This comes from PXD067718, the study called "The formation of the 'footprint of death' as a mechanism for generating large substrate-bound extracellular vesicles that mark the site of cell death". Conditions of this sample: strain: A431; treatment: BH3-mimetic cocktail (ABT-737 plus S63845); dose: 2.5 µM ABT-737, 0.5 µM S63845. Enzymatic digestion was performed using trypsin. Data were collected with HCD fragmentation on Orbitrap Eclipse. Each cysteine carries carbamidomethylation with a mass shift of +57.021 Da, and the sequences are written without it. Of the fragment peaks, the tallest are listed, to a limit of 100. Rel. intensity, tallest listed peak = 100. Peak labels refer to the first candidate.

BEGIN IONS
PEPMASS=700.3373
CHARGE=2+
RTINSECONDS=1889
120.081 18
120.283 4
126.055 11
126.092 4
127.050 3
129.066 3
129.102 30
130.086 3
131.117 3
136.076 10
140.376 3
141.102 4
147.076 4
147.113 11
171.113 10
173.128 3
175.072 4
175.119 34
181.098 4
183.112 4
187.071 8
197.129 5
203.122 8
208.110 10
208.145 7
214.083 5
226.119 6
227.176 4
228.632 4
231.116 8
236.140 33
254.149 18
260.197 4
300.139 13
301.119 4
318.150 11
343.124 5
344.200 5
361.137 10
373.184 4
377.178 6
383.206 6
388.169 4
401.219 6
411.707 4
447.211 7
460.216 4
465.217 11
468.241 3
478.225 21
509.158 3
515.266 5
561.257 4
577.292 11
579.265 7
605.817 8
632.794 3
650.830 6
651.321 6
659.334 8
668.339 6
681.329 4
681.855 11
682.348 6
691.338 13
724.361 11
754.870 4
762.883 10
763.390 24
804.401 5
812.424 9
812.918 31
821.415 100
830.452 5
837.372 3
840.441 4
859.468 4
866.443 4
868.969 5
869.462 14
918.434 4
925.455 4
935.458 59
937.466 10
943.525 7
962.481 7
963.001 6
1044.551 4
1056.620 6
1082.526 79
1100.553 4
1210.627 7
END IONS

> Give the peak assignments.
120.081: imm(F) | 175.119: y1 | 254.149: b2-CH4SO | 300.139: b2-H2O | 301.119: b2-NH3 | 318.150: b2 | 377.178: y3 | 401.219: b3-CH4SO | 447.211: b3-H2O | 460.216: y4-H2O | 465.217: b3 | 478.225: y4 | 577.292: y5 | 579.265: b4 | 605.817: y10^2 | 668.339: p-CH4SO^2 | 691.338: p-H2O^2 | 724.361: y6 | 821.415: y7 | 918.434: y8-NH3 | 935.458: y8 | 1082.526: y9 | 1210.627: y10

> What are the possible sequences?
{"(ac)-M(ox)KFNPFVTSDR": "almost certain"}

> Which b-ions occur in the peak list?
b2, b3 and b4.

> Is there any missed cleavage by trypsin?
missed=1; after K2.